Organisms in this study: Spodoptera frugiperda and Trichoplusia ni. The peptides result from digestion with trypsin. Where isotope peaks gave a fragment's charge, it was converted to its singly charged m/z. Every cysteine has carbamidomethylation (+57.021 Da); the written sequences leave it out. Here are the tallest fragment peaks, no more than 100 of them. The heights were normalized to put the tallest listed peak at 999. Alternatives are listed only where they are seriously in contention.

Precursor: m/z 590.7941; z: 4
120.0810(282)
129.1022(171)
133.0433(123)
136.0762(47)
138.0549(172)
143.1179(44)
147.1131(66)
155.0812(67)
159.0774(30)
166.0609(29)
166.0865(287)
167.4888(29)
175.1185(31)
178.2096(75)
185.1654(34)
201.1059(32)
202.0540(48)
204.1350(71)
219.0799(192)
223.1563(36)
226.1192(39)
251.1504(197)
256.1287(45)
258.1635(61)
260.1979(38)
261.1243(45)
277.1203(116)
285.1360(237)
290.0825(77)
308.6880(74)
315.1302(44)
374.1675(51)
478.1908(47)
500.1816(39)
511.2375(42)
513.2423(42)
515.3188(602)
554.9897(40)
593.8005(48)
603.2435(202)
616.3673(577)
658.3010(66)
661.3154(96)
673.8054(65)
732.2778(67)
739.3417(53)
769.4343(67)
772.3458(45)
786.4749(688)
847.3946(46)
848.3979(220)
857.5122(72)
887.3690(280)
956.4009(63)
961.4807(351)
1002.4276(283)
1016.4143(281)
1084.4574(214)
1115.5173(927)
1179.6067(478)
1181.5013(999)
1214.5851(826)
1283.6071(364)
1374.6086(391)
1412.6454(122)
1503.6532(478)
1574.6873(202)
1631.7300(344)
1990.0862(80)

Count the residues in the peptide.
Residue count: 21.

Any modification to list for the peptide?
The answer is no.

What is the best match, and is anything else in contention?
LHDDSRYDLVCEAGITPSALK 99%

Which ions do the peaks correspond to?
129.1022 → y1-H2O
133.0433 → C(cam) immonium
136.0762 → Y immonium
147.1131 → y1
159.0774 → internal SA
223.1563 → a2
251.1504 → b2
256.1287 → internal PSA
258.1635 → y5++
260.1979 → y2
290.0825 → internal CE
308.6880 → y6++
515.3188 → y5
616.3673 → y6
786.4749 → y8
857.5122 → y9
1002.4276 → b8
1115.5173 → b9
1214.5851 → b10
1374.6086 → b11
1503.6532 → b12
1574.6873 → b13
1631.7300 → b14

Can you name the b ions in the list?
b2, b8, b9, b10, b11, b12, b13 and b14.

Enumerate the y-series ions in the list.
y1, y2, y5, y6, y8 and y9.

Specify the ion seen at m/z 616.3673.
m/z 616.3673 represents y6, namely the last 6 residues (TPSALK), charge 1+.